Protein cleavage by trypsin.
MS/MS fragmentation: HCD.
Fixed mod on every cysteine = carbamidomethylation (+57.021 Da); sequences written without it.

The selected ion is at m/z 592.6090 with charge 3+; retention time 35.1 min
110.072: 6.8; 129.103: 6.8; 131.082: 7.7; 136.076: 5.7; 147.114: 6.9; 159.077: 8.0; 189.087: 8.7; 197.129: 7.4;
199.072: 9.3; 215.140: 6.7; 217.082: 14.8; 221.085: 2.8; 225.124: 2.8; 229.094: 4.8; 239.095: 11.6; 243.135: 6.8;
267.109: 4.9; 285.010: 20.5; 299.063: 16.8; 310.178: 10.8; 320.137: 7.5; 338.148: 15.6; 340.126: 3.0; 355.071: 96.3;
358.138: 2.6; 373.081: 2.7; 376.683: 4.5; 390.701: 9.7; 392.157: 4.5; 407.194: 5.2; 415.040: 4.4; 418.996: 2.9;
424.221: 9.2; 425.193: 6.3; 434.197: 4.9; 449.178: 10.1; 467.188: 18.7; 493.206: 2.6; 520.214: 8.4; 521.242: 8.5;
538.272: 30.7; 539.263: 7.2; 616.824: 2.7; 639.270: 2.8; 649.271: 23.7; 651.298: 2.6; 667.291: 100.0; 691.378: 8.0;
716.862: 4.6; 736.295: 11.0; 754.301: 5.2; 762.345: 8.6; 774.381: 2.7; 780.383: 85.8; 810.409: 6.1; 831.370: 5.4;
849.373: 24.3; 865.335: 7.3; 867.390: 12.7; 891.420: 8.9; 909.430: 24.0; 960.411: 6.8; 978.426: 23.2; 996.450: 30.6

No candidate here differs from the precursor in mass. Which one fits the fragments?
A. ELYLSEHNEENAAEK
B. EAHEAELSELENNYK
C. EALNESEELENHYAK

B. How many b and y ions match? 3 for A, 13 for B and 1 for C.

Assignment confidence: confident
Labelled peaks:
* 667.29 = y5
* 780.38 = y6
* 538.27 = y4
* 996.45 = y8
* 849.37 = b8-H2O
* 909.43 = y7
* 978.43 = b9-H2O
* 467.19 = b4
* 338.15 = b3
* 217.08 = int. SE
* 867.39 = b8
* 310.18 = y2
* 449.18 = b4-H2O
* 390.70 = y6++
* 199.07 = int. SE-H2O
* 424.22 = y3
* 891.42 = y7-H2O
* 189.09 = int. SE-CO
* 762.35 = b7-H2O
* 521.24 = y4-NH3
* 520.21 = b5-H2O
* 320.14 = b3-H2O
* 147.11 = y1
* 243.14 = int. EL
* 110.07 = immonium H
* 129.10 = y1-H2O
* 215.14 = int. EL-CO
* 425.19 = b8-H2O++
* 136.08 = immonium Y
* 407.19 = y3-NH3
* 434.20 = b8++
* 267.11 = int. HE
* 229.09 = int. NN
* 392.16 = int. NNY
* 340.13 = int. ENN-H2O
* 225.12 = int. EL-H2O
* 358.14 = int. ENN